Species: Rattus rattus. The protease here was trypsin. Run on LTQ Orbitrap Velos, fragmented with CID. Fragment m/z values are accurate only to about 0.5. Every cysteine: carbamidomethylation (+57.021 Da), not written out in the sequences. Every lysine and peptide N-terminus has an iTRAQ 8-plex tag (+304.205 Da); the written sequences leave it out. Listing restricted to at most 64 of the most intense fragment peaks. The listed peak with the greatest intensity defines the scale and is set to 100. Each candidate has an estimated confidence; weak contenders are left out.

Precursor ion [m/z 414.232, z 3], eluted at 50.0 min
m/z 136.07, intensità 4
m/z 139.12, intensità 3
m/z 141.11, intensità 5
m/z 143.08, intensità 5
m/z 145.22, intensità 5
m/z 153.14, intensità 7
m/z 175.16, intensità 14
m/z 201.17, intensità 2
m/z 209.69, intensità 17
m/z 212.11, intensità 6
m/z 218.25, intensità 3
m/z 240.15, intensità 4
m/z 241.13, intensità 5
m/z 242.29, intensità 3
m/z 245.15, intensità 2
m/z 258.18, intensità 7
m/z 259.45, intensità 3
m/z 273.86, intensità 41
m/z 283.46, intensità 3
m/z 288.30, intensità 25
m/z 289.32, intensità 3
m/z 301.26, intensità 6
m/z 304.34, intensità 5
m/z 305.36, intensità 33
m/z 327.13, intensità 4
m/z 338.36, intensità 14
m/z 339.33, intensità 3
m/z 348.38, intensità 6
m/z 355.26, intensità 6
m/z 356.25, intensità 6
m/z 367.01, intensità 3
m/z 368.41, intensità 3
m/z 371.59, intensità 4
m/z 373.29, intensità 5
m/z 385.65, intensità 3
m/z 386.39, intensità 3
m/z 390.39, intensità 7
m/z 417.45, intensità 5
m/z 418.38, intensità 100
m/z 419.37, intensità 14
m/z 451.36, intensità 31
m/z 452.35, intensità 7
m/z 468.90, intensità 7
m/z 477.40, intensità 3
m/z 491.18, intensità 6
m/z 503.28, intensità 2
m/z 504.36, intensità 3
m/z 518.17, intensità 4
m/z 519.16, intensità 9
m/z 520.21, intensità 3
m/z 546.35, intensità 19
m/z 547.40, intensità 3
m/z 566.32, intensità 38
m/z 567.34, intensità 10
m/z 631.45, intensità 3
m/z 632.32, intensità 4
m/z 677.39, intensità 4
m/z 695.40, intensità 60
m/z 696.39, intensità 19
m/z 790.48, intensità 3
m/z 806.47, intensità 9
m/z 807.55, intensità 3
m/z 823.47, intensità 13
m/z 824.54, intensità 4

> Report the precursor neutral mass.
1239.674 Da, which is the difference m/z − 1.00728 multiplied by 3.

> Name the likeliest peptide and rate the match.
- IQEDYLR	0.99

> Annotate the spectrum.
immonium Y 136.07; y1 175.16; b1²⁺ 209.69; b2²⁺ 273.86; y2 288.30; b3²⁺ 338.36; y5²⁺ 348.38; a1 390.39; b1 418.38; b1 iso1 419.37; y3 451.36; y3 iso1 452.35; b2 546.35; b2 iso1 547.40; y4 566.32; y4 iso1 567.34; y5 695.40; y5 iso1 696.39; b4 790.48; y6-NH3 806.47; y6-NH3 iso1 807.55; y6 823.47; y6 iso1 824.54

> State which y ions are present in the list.
y1, y2, y3, y4, y5 and y6.

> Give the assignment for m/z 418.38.
Peak at m/z 418.38, assigned b1: the first residue (I), charge 1+.

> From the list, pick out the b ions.
b1, b2, b3 and b4.

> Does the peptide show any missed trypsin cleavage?
No missed cleavages.